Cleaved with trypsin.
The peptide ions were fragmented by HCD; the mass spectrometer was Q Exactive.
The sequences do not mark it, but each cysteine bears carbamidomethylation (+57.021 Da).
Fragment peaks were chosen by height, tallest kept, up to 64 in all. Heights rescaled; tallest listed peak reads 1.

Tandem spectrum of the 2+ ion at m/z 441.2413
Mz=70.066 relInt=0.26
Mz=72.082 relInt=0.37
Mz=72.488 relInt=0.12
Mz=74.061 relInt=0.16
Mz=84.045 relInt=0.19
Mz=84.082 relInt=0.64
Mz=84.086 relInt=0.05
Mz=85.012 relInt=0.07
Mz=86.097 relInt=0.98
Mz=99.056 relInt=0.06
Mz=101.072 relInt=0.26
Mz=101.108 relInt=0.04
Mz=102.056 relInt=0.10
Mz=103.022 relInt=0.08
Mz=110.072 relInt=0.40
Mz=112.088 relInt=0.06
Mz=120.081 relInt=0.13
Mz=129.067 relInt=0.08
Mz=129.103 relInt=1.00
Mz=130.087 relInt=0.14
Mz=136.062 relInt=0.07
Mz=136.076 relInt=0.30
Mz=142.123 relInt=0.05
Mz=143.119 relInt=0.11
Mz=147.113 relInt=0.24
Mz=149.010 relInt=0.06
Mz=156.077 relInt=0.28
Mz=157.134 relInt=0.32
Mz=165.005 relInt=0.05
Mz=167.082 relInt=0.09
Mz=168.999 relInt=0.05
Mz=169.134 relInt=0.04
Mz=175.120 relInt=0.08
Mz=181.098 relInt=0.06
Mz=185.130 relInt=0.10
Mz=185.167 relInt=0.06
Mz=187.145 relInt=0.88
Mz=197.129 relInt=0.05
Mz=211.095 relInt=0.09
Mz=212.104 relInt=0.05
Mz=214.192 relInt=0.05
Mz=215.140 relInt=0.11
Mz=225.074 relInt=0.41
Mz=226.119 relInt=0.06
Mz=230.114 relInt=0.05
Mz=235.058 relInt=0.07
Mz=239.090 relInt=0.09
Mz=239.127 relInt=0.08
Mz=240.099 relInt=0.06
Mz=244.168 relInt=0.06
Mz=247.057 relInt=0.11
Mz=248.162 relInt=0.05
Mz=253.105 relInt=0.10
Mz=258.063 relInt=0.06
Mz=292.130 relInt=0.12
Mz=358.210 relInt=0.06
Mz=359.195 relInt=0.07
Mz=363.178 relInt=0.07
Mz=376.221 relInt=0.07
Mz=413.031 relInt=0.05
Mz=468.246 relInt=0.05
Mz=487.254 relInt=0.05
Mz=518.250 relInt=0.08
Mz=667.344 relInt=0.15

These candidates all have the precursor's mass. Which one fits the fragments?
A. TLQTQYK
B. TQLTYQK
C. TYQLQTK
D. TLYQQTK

Selected: D, TLYQQTK.

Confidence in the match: very likely, 95%
Fragment assignments: 74.061 (a1), 84.045 (Q-NH3 immonium), 84.082 (K-NH3 immonium), 86.097 (L/I immonium), 101.072 (Q immonium), 101.108 (K immonium), 129.103 (y1-H2O), 130.087 (y1-NH3), 136.076 (Y immonium), 147.113 (y1), 187.145 (a2), 197.129 (b2-H2O), 215.140 (b2), 248.162 (y2), 358.210 (y3-H2O), 359.195 (y3-NH3), 376.221 (y3), 487.254 (y4-NH3), 667.344 (y5)